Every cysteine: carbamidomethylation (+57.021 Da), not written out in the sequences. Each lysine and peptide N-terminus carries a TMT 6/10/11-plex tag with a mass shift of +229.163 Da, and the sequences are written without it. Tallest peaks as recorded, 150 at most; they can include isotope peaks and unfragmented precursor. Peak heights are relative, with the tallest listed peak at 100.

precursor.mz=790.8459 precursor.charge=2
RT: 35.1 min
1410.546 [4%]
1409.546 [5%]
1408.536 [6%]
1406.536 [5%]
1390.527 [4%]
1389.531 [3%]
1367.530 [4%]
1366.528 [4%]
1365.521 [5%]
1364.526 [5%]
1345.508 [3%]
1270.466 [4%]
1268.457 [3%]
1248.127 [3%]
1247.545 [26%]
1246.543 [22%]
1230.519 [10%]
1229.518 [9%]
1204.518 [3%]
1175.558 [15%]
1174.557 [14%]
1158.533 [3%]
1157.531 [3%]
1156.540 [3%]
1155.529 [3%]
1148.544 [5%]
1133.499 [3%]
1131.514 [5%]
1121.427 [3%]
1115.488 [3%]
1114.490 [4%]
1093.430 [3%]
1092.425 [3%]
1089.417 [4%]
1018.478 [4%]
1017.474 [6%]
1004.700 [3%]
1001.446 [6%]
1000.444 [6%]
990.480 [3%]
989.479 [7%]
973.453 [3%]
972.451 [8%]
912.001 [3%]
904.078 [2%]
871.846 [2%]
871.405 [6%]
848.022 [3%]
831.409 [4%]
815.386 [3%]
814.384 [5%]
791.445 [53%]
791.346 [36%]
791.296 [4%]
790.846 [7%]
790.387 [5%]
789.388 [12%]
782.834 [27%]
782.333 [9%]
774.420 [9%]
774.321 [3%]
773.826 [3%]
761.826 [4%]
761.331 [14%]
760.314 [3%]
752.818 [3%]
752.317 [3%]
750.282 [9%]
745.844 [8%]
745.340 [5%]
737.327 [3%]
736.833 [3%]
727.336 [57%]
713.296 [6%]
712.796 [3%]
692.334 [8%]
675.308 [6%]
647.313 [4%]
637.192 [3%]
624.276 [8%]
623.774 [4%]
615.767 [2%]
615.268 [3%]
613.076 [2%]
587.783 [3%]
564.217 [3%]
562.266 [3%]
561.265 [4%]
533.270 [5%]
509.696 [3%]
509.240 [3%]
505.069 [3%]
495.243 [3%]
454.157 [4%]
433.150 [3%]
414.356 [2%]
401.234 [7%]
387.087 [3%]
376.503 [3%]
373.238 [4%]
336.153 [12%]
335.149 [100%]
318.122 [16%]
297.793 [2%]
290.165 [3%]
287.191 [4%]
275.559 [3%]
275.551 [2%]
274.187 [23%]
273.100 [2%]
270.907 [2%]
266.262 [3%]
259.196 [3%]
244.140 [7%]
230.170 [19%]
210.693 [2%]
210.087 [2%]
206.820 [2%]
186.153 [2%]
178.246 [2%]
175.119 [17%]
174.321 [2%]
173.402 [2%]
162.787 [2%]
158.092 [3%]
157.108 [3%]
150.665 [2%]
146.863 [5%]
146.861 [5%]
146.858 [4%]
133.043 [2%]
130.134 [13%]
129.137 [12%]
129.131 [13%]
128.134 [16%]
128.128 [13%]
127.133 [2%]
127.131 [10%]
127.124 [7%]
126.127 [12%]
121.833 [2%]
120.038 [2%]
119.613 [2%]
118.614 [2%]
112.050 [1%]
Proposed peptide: GNCNRGENDCR [secure]
Chemical formula: C55[13C]4H98N23[15N]O23S2; Theoretical neutral mass: 1579.6783 Da; Precursor mass error: -0.6 ppm; Explained intensity: 46%; Cleavages seen: 9 of 10; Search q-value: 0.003; Neutral mass: 1579.677 Da; Stretches of unproven order: G6-E7
Interpreted peaks: reporter ion 126.127, reporter ion 127.124, reporter ion 127.131, reporter ion 127.133, reporter ion 128.128, reporter ion 128.134, reporter ion 129.131, reporter ion 129.137, reporter ion 130.134, immonium C(cam) 133.043, y1-H2O 157.108, y1-NH3 158.092, y1 175.119, tag ion 230.170, a1 259.196, b1 287.191, y2-NH3 318.122, y2 335.149, y2 M+1 336.153, a2 373.238, b2 401.234, y3-NH3 433.150, b7 2+ 509.240, a3 533.270, b3 561.265, b3 M+1 562.266, y4 564.217, b9 2+ 623.774, a4 647.313, b4 675.308, y6 750.282, prec-NH3 2+ 782.333, prec 2+ 790.846, b5-NH3 814.384, b5-NH3 M+1 815.386, b5 831.409, b6-NH3 871.405, a7 989.479, a7 M+1 990.480, b7-NH3 1000.444, b7-NH3 M+1 1001.446, b7 1017.474, b7 M+1 1018.478, b8-NH3 1114.490, b8-NH3 M+1 1115.488, b8 1131.514, b9-NH3 1229.518, b9-NH3 M+1 1230.519, b9 1246.543, b9 M+1 1247.545

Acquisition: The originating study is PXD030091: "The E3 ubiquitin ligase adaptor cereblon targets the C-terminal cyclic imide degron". The study's record names Homo sapiens and Bos taurus. The proteins were cleaved with trypsin. Mass spectrometer Orbitrap Fusion Lumos, fragmentation HCD.